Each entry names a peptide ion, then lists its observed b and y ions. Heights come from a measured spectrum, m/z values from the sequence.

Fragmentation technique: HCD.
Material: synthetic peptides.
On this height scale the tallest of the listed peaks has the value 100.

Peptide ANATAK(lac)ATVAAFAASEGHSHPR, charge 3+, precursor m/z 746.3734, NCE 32
175.119[100] (y1)
186.087[43] (b2)
257.124[35] (b3)
272.172[39] (y2)
315.166[16] (b6 2+)
317.164[2] (y5 2+)
358.172[10] (b4)
401.209[3] (b8 2+)
409.231[16] (y3)
429.209[16] (b5)
486.261[6] (b10 2+)
496.263[20] (y4)
598.284[20] (y11 2+)
633.322[46] (y5)
669.321[9] (y13 2+)
690.343[39] (y6)
769.379[12] (y15 2+)
774.389[4] (b16 2+)
804.898[22] (y16 2+)
819.386[6] (y7)
906.418[8] (y8)
940.474[19] (y18 2+)
977.455[12] (y9)
990.998[4] (y19 2+)
1032.001[7] (b21 2+)
1048.492[13] (y10)
1083.538[1] (y21 2+)
1195.560[26] (y11)
1266.597[2] (y12)
1337.635[1] (y13)
1537.751[4] (y15)
1608.788[5] (y16)

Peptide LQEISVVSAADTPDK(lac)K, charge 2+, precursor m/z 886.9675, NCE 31
147.113[92] (y1)
242.150[64] (b2)
347.229[55] (y2)
371.193[100] (b3)
559.309[69] (y4)
571.309[14] (b5)
645.333[10] (y12 2+)
660.356[52] (y5)
769.445[1] (b7)
775.383[22] (y6)
846.420[23] (y7)
917.457[13] (y8)
1004.490[83] (y9)
1103.558[73] (y10)
1202.626[38] (y11)
1289.658[27] (y12)
1402.742[3] (y13)
1426.706[2] (b14)
1531.785[2] (y14)

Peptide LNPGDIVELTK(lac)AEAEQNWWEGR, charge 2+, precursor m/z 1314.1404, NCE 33
175.119[33] (y1)
228.134[33] (b2)
232.140[49] (y2)
325.187[11] (b3)
361.183[30] (y3)
497.235[25] (b5)
547.262[55] (y4)
610.320[16] (b6)
733.342[26] (y5)
838.430[14] (b8)
847.385[19] (y6)
975.443[41] (y7)
1104.486[37] (y8)
1175.523[65] (y9)
1304.565[76] (y10)
1375.603[100] (y11)
1575.719[51] (y12)
1676.766[60] (y13)
1789.850[24] (y14)
1918.893[39] (y15)